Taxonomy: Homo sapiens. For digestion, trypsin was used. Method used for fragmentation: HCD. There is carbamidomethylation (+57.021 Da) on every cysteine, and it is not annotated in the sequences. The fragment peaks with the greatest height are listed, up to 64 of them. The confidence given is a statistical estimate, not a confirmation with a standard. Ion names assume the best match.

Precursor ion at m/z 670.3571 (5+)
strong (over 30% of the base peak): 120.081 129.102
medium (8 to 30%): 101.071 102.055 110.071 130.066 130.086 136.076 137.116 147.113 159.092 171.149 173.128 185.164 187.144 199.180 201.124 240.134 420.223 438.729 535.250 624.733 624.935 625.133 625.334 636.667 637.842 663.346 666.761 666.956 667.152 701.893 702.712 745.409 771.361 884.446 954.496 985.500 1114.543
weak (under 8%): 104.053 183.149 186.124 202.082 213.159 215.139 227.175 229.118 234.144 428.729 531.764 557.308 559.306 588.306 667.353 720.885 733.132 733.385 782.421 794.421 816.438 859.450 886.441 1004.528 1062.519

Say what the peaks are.
147.113: y1 | 234.144: y2 | 420.223: y3 | 535.250: y4 | 663.346: y5 | 438.729: y7++ | 1062.519: y9 | 531.764: y9++ | 588.306: y10++ | 637.842: y11++ | 701.893: y12++ | 816.438: y14++ | 954.496: y16++ | 636.667: y16+++ | 702.712: y18+++ | 745.409: y19+++ | 624.733: y27^5 | 229.118: b2 | 771.361: b7 | 884.446: b8 | 985.500: b9 | 1114.543: b10 | 720.885: b13++ | 794.421: b14++ | 129.102: y1-H2O | 130.086: y1-NH3 | 201.124: a2 | 666.956: precursor-NH3^5 | 185.164: VI-CO internal | 187.144: IT-CO internal | 213.159: VI internal | 215.139: IT internal | 101.071: imm Q | 102.055: imm E | 120.081: imm F | 159.092: imm W | 624.935: y27^5 13C | 625.133: y27^5 13C2 | 625.334: y27^5 13C3 | 667.152: precursor-NH3^5 13C | 667.353: precursor-NH3^5 13C2

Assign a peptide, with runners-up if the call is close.
#1 LDEREAGITEKVVFEQTKVIADNVKDWSK (near certain)